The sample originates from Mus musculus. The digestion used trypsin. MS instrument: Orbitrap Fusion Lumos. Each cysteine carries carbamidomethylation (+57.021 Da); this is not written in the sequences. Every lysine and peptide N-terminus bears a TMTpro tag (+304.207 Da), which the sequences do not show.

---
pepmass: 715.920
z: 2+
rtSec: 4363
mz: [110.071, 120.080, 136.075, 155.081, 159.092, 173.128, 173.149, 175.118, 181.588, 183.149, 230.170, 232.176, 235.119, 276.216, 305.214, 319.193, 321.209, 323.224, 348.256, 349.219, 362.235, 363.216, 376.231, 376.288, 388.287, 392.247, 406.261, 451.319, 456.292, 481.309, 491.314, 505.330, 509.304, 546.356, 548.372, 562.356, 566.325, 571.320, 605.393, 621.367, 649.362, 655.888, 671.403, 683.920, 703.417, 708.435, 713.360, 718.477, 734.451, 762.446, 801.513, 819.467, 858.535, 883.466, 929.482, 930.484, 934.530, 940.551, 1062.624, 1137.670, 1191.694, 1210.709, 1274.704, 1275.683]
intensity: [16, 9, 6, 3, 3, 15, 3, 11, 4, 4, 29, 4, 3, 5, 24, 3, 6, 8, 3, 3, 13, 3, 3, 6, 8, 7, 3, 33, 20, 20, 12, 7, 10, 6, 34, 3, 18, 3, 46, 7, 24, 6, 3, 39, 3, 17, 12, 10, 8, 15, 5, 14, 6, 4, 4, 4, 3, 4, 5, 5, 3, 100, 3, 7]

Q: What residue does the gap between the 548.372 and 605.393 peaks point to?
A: Here the gap is 57.021, a match for glycine (G) with its residue mass of 57.021.

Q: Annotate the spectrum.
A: 120.08: imm(F), 305.21: tag ion, 362.24: b1, 451.32: y1, 481.31: a2, 509.30: b2, 548.37: y2, 566.33: b3, 605.39: y3, 649.36: b4-CH4SO, 683.92: p-CH4SO 2+, 713.36: b4, 718.48: y4, 762.45: b5-CH4SO, 801.51: y5-CH4SO, 819.47: b6-CH4SO, 858.54: y6-CH4SO, 883.47: b6

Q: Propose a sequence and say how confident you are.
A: GFGM[Oxidation]IGPK (99%)

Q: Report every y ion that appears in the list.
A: y1, y2, y3 and y4.